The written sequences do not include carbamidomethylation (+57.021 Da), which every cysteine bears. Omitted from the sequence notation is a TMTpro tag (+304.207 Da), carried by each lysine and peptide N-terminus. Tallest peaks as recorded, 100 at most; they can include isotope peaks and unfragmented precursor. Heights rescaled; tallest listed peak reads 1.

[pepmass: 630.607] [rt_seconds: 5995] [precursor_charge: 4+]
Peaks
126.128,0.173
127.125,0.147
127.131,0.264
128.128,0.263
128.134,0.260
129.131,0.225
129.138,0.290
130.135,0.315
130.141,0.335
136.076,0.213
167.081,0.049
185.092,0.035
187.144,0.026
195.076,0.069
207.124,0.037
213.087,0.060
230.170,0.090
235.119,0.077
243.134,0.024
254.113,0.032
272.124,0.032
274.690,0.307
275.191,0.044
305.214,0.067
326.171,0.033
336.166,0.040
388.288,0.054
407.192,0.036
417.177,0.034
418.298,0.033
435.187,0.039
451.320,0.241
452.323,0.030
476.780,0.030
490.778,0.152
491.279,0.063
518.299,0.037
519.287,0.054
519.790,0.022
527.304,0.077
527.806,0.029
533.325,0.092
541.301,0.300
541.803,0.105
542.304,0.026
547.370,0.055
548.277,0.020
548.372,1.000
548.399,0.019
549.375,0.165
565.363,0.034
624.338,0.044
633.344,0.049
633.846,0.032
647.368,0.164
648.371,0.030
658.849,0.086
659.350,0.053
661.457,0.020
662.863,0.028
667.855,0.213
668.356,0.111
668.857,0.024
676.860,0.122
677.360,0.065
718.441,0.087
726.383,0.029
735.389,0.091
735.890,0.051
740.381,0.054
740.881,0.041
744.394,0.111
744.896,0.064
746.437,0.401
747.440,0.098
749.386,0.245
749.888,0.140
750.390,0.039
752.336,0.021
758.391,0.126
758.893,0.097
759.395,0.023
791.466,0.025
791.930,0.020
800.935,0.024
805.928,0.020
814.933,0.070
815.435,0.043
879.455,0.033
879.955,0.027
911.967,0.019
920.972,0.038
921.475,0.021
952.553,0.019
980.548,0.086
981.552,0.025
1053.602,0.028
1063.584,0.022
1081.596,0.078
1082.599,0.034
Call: LDNVPHTPSSYIETLPK (99%)
Modifications: only the fixed ones; Monoisotopic mass: 2518.3928 Da; Protein: Nucleosome assembly protein 1-like 4 (NAP1L4, Q99733); Stretches of unproven order: P5-H6, P8-S9
Interpreted peaks: y1 (451.320); y2 (548.372); y2²⁺ (274.690); y3 (661.457); b1 (418.298); b2 (533.325); b3 (647.368); b4 (746.437); b6 (980.548); b6²⁺ (490.778); b7 (1081.596); b7²⁺ (541.301); b9²⁺ (633.344); b10²⁺ (676.860); b11²⁺ (758.391); b12²⁺ (814.933); b13²⁺ (879.455); y9-NH3²⁺ (662.863); b7-H2O (1063.584); b9-H2O²⁺ (624.338); b10-H2O²⁺ (667.855); b11-H2O²⁺ (749.386); b12-H2O²⁺ (805.928); b14-H2O²⁺ (920.972); a4 (718.441); a6 (952.553); a7 (1053.602); int PS-H2O (167.081); int PS (185.092); int PH-CO (207.124); int PH (235.119); int IE (243.134); int PSS-H2O (254.113); int PSS (272.124); int PHT (336.166); int PSSY (435.187); imm(Y) (136.076); intact tag (305.214); tag reporter (126.128); tag reporter (127.125); tag reporter (127.131); tag reporter (128.128); tag reporter (128.134); tag reporter (129.131); tag reporter (129.138); tag reporter (130.135); tag reporter (130.141); y2²⁺+i (275.191); y1+i (452.323); b6²⁺+i (491.279); b7²⁺+i (541.803); b7²⁺+2i (542.304); y2+i (549.375); b9²⁺+i (633.846); b3+i (648.371); b10-H2O²⁺+i (668.356); b10-H2O²⁺+2i (668.857); b10²⁺+i (677.360); b4+i (747.440); b11-H2O²⁺+i (749.888); b11-H2O²⁺+2i (750.390); b11²⁺+i (758.893); b11²⁺+2i (759.395); b12²⁺+i (815.435); b13²⁺+i (879.955); b14-H2O²⁺+i (921.475); b6+i (981.552); b7+i (1082.599)

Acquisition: Material from Homo sapiens was analysed. Protease: trypsin. Fragmentation by HCD; spectra measured on Orbitrap Exploris 480.